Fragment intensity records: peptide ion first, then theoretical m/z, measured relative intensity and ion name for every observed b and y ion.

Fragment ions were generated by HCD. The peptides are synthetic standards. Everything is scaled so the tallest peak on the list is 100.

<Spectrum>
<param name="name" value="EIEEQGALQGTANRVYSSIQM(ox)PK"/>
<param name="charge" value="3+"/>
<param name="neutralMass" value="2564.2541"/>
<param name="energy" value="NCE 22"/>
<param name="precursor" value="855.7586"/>
<mz_array>243.134 244.166 372.177 485.239 501.219 612.824 629.278 669.845 705.364 719.376 755.888 757.336 784.398 798.902 806.408 848.428 904.970 940.488 968.999 998.479 1033.028 1097.550 1161.555 1162.071</mz_array>
<intensity_array>12 2 12 10 6 3 11 5 11 3 5 10 55 5 11 56 44 18 100 7 48 32 4 30</intensity_array>
<annotation>"b2" "y2" "b3" "y8++" "b4" "y10++" "b5" "y11++" "y12++" "y6" "y13++" "b7" "y14++" "b15++" "y7" "y15++" "y16++" "y17++" "y18++" "b9" "y19++" "y20++" "b21++" "y21++"</annotation>
</Spectrum>

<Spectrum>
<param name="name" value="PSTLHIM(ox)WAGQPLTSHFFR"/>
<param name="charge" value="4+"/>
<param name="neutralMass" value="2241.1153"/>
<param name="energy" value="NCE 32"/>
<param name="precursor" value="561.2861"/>
<mz_array>175.119 185.092 268.645 286.140 303.661 322.187 325.187 347.177 397.701 398.705 399.224 454.243 469.256 491.744 502.769 527.263 531.926 536.283 555.774 595.309 606.315 615.307 619.803 630.828 649.367 653.002 668.329 686.684 693.347 715.695 723.867 794.394 796.402 797.385 907.478 982.482 1004.531 1053.519 1110.540 1189.611 1238.599 1260.648</mz_array>
<intensity_array>12 12 12 4 11 10 12 10 14 16 11 4 27 15 81 24 2 28 21 10 33 5 49 11 10 2 2 7 47 14 8 100 17 11 15 4 69 3 4 6 5 2</intensity_array>
<annotation>"y1" "b2" "b5++" "b3" "y4++" "y2" "b6++" "y5++" "y6++" "b7++" "b4" "y7++" "y3" "b8++" "y8++" "b9++" "y13+++" "b5" "b10++" "y10++" "y4" "y15+++" "b11++" "y11++" "b6" "y16+++" "b12++" "y17+++" "y5" "y18+++" "y12++" "y6" "b7" "y13++" "y7" "b8" "y8" "b9" "b10" "y10" "b11" "y11"</annotation>
</Spectrum>

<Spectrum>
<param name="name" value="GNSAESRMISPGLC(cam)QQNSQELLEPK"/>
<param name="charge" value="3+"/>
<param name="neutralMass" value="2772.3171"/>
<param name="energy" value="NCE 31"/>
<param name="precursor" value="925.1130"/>
<mz_array>147.113 172.072 244.166 259.104 373.208 459.183 486.292 594.277 599.376 650.819 702.317 833.357 870.933 943.509 946.441 1033.473 1057.552 1185.611 1187.547 1300.631 1301.634 1313.670 1473.700 1588.721</mz_array>
<intensity_array>18 10 100 7 14 5 9 6 9 5 15 11 16 14 41 65 16 11 18 20 13 7 11 6</intensity_array>
<annotation>"y1" "b2" "y2" "b3" "y3" "b5" "y4" "b12++" "y5" "b13++" "b7" "b8" "y15++" "y8" "b9" "b10" "y9" "y10" "b12" "b13" "y23++" "y11" "y12" "b15"</annotation>
</Spectrum>

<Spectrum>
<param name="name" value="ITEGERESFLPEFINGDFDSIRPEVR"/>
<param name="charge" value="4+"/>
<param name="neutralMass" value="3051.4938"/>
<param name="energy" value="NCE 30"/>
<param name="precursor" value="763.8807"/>
<mz_array>175.119 215.139 274.187 428.754 451.714 500.283 525.249 559.801 581.791 617.315 630.983 645.826 668.678 686.347 694.838 702.847 759.389 768.372 824.914 832.923 856.500 897.444 902.421 945.971 946.795 980.477 1002.513 1049.490 1162.574 1388.669</mz_array>
<intensity_array>8 6 19 9 3 8 6 18 4 5 58 25 3 3 6 76 45 2 3 55 5 24 9 100 6 12 4 42 59 5</intensity_array>
<annotation>"y1" "b2" "y2" "y7++" "b8++" "y4" "b9++" "y9++" "b10++" "y10++" "y16+++" "y11++" "y17+++" "b6" "b12++" "y12++" "y13++" "b13++" "b14++" "y14++" "y7" "y15++" "b8" "y16++" "y24+++" "y25+++" "y17++" "b9" "b10" "b12"</annotation>
</Spectrum>

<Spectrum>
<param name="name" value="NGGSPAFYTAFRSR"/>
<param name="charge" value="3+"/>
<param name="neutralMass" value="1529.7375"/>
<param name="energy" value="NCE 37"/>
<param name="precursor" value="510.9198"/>
<mz_array>172.072 175.119 229.093 450.738 524.272 559.791 608.317 636.358 651.833 680.344 708.855 737.405 1047.537</mz_array>
<intensity_array>12 47 9 17 38 47 100 8 13 16 24 15 9</intensity_array>
<annotation>"b2" "y1" "b3" "y7++" "y8++" "y9++" "y10++" "y5" "y11++" "y12++" "y13++" "y6" "y8"</annotation>
</Spectrum>

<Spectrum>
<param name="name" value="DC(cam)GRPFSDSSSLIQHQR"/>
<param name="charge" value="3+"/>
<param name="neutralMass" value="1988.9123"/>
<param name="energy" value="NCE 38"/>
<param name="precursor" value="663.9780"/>
<mz_array>175.119 276.065 303.178 341.193 440.236 468.187 489.187 511.703 568.295 681.379 733.309 794.463 820.341 881.495 935.368 968.527 1022.400 1196.464 1309.548</mz_array>
<intensity_array>57 15 19 9 60 6 29 8 100 100 9 29 15 29 41 14 6 17 14</intensity_array>
<annotation>"y1" "b2" "y2" "y5++" "y3" "b8++" "b4" "b9++" "y4" "y5" "b6" "y6" "b7" "y7" "b8" "y8" "b9" "b11" "b12"</annotation>
</Spectrum>

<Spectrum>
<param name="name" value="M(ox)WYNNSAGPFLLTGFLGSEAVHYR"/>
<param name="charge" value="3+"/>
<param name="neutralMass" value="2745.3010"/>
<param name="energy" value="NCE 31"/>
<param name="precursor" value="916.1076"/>
<mz_array>175.119 334.122 338.182 475.241 497.185 574.310 645.347 861.421 903.981 918.443 940.362 1031.527 1178.595 1184.483 1235.617 1297.567 1336.664 1449.749 1562.833</mz_array>
<intensity_array>28 26 16 16 26 8 17 19 10 100 9 52 24 14 62 11 70 31 9</intensity_array>
<annotation>"y1" "b2" "y2" "y3" "b3" "y4" "y5" "y7" "y16++" "y8" "b8" "y9" "y10" "b10" "y11" "b11" "y12" "y13" "y14"</annotation>
</Spectrum>

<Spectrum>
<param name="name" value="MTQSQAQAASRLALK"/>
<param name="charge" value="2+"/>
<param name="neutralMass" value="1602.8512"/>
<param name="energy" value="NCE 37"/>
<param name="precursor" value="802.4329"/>
<mz_array>147.113 233.095 260.197 331.234 361.154 444.318 448.186 576.245 578.844 580.777 600.419 622.359 647.282 686.389 687.451 736.913 758.488 829.525 957.584 1028.621 1156.680 1160.548 1243.712 1344.669 1371.770 1457.753</mz_array>
<intensity_array>24 14 18 8 11 6 16 2 3 4 9 7 7 7 22 6 36 62 61 100 36 7 65 9 9 2</intensity_array>
<annotation>"y1" "b2" "y2" "y3" "b3" "y4" "b4" "b5" "y11++" "b11++" "y5" "y12++" "b6" "y13++" "y6" "y14++" "y7" "y8" "y9" "y10" "y11" "b11" "y12" "b13" "y13" "b14"</annotation>
</Spectrum>

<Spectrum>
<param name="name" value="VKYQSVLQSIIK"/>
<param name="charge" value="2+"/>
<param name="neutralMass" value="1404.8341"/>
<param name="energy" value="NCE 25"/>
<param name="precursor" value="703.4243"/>
<mz_array>147.113 228.171 260.197 373.281 391.234 460.313 517.287 519.293 573.830 588.372 589.843 606.325 630.372 653.890 701.456 705.393 800.524 818.477 887.556 946.536 1015.615 1033.568 1146.652 1178.678 1259.736</mz_array>
<intensity_array>12 52 13 3 16 12 1 8 1 11 7 5 1 43 26 10 11 5 39 6 36 5 11 100 10</intensity_array>
<annotation>"y1" "b2" "y2" "y3" "b3" "y4" "b9++" "b4" "b10++" "y5" "y10++" "b5" "b11++" "y11++" "y6" "b6" "y7" "b7" "y8" "b8" "y9" "b9" "b10" "y10" "b11"</annotation>
</Spectrum>

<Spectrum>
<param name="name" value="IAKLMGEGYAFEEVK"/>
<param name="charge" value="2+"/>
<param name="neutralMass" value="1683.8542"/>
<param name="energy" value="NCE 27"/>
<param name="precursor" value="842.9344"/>
<mz_array>147.113 246.181 313.223 375.224 426.307 557.348 743.412 750.874 786.392 885.435 942.457 1071.499 1128.521 1259.561 1372.645</mz_array>
<intensity_array>25 10 22 10 74 40 11 100 36 11 26 12 98 94 52</intensity_array>
<annotation>"y1" "y2" "b3" "y3" "b4" "b5" "b7" "y13++" "y14++" "y7" "y8" "y9" "y10" "y11" "y12"</annotation>
</Spectrum>

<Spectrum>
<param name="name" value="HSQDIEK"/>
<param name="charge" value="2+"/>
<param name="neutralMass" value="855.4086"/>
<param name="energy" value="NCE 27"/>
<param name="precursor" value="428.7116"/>
<mz_array>147.113 225.098 234.596 276.155 291.138 353.157 389.239 468.184 504.266 581.268 632.325 710.310 719.357</mz_array>
<intensity_array>76 35 2 26 2 7 40 89 7 53 18 59 100</intensity_array>
<annotation>"y1" "b2" "b4++" "y2" "b5++" "b3" "y3" "b4" "y4" "b5" "y5" "b6" "y6"</annotation>
</Spectrum>

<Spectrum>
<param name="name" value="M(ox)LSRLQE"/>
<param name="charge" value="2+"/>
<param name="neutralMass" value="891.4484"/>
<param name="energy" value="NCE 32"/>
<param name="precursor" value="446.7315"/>
<mz_array>148.060 252.634 261.127 276.119 309.176 348.159 373.205 389.203 504.260 545.304 617.344 632.336 745.420</mz_array>
<intensity_array>17 3 10 4 1 1 1 1 9 8 8 100 35</intensity_array>
<annotation>"y1" "b4++" "b2" "y2" "b5++" "b3" "b6++" "y3" "b4" "y4" "b5" "y5" "y6"</annotation>
</Spectrum>

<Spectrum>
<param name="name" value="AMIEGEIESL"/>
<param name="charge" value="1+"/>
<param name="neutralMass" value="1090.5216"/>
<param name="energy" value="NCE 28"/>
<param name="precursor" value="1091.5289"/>
<mz_array>132.102 203.085 219.134 316.169 348.177 445.212 461.261 502.233 590.303 631.276 647.325 744.360 776.367 873.402 889.451 960.434</mz_array>
<intensity_array>2 13 4 17 5 22 6 16 2 100 4 31 6 17 4 8</intensity_array>
<annotation>"y1" "b2" "y2" "b3" "y3" "b4" "y4" "b5" "y5" "b6" "y6" "b7" "y7" "b8" "y8" "b9"</annotation>
</Spectrum>